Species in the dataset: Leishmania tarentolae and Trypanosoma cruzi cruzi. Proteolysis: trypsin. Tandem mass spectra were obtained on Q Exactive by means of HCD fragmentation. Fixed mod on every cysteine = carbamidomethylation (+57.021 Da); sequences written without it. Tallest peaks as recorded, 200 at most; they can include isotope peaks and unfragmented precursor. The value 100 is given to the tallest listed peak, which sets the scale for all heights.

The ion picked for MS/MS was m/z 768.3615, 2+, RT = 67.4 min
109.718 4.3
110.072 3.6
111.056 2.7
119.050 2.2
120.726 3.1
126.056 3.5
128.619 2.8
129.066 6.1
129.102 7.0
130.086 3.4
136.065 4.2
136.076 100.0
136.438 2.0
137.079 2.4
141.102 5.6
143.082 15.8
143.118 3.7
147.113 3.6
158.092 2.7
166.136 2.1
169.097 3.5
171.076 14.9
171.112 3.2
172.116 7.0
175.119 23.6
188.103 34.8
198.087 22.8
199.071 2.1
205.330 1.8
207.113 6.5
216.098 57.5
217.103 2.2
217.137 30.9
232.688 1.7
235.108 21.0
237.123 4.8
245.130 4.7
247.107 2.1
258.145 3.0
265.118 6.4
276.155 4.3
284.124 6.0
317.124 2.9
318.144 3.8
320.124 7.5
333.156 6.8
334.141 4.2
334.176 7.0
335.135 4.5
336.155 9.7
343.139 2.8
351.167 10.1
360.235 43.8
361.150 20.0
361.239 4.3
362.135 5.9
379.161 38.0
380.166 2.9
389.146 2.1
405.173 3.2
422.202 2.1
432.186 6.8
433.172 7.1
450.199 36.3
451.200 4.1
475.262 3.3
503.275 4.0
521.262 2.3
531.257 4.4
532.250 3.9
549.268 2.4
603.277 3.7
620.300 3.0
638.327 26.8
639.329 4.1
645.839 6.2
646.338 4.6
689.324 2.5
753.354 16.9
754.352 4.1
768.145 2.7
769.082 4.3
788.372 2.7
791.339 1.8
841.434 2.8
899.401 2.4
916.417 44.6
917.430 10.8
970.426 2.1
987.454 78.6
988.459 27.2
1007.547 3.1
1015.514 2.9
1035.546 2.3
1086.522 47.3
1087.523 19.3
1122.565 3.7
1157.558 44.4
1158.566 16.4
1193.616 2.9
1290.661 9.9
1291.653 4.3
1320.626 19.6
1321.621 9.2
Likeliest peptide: NTYAVAYDYDGKR - 99%
Theoretical neutral mass: 1534.7052 Da; Error: +2.1 ppm; Matched intensity: 77%; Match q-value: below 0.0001; From protein: Uncharacterized protein (LtaPh_0503500, A0A640K7X8); Protein positions: 252-264; Organism: Leishmania tarentolae; Residues whose order the peaks leave open: N1-T2, G11-K12
Fragment annotation: 136.076 -> imm(Y) | 137.079 -> imm(Y) 13C | 143.118 -> internal AV-CO | 158.092 -> y(1)-NH3 | 171.112 -> internal AV | 175.119 -> y(1) | 188.103 -> a(2) | 198.087 -> b(2)-H2O | 199.071 -> b(2)-NH3 | 207.113 -> internal YA-CO | 216.098 -> b(2) | 217.103 -> b(2) 13C | 235.108 -> internal YA | 237.123 -> internal TY-CO | 247.107 -> internal TY-H2O | 265.118 -> internal TY | 318.144 -> internal TYA-H2O | 334.176 -> internal YAV | 336.155 -> internal TYA | 351.167 -> a(3) | 360.235 -> y(3) | 361.150 -> b(3)-H2O | 361.239 -> y(3) 13C | 362.135 -> b(3)-NH3 | 379.161 -> b(3) | 380.166 -> b(3) 13C | 422.202 -> a(4) | 432.186 -> b(4)-H2O | 433.172 -> b(4)-NH3 | 450.199 -> b(4) | 451.200 -> b(4) 13C | 475.262 -> y(4) | 531.257 -> b(5)-H2O | 549.268 -> b(5) | 603.277 -> b(6)-NH3 | 620.300 -> b(6) | 638.327 -> y(5) | 639.329 -> y(5) 13C | 753.354 -> y(6) | 754.352 -> y(6) 13C | 916.417 -> y(7) | 970.426 -> y(8)-NH3 | 987.454 -> y(8) | 988.459 -> y(8) 13C | 1086.522 -> y(9) | 1087.523 -> y(9) 13C | 1157.558 -> y(10) | 1158.566 -> y(10) 13C | 1320.626 -> y(11) | 1321.621 -> y(11) 13C